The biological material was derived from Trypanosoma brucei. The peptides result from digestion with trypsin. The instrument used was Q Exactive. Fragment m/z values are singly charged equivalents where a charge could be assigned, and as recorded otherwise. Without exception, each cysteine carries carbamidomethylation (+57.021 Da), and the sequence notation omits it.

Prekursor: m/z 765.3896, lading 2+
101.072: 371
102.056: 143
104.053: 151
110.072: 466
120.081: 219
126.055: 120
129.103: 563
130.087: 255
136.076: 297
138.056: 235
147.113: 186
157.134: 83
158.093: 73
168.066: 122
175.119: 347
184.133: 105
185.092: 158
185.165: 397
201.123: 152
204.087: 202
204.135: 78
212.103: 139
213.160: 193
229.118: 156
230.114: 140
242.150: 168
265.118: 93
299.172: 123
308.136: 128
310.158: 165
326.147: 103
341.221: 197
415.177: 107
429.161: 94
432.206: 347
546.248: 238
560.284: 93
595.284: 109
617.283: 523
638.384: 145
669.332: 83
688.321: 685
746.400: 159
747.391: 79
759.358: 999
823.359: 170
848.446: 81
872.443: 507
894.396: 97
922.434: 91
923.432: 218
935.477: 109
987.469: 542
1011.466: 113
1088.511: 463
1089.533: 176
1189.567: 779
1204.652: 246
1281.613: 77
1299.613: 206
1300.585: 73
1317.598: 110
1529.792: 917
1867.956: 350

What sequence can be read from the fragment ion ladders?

Neutral precursor mass: 1528.765 Da, from m/z 765.3896 at charge 2+.

y fragments, read from the C-terminus, starting with one water and one proton (19.018):
y1 175.119: +156.101 = R
y3 432.206: +257.087 = a gap consistent with C(+57.02) + P, or E + Q
y4 546.248: +114.042 = N
y5 617.283: +71.035 = A
y6 688.321: +71.038 = A
y7 759.358: +71.037 = A
y8 872.443: +113.085 = L/I
y9 987.469: +115.026 = D
y10 1088.511: +101.042 = T
y11 1189.567: +101.056 = T
Beyond the last y ion, up to the whole peptide (MH+): 340.20 = an unresolved gap

We read the b series from the N-terminus, starting from a proton (1.007):
b2 213.160: +212.153 = a gap consistent with L/I + V
b3 341.221: +128.061 = Q

Reading, N- to C-terminus: (212.153 Da)QTTDLAAAN(257.087 Da)R (unresolved stretches are given as masses). L is written for L/I.

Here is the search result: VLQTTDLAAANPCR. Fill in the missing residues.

212.153 = VL (calculated 212.152)
257.087 = PC(cam) (calculated 257.083)
The whole peptide comes to 1528.767 Da, against 1528.765 measured.

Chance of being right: 99%
Peak identities: 101.07: immonium Q; 158.09: y1-17; 175.12: y1; 185.17: a2; 201.12: internal-DL-28; 212.10: internal-NP; 213.16: b2; 229.12: internal-DL; 230.11: internal-QT; 242.15: internal-LQ; 341.22: b3; 415.18: y3-17; 432.21: y3; 546.25: y4; 595.28: y11(2+); 617.28: y5; 688.32: y6; 759.36: y7; 872.44: y8; 987.47: y9; 1088.51: y10; 1189.57: y11; 1299.61: y12-18; 1300.59: y12-17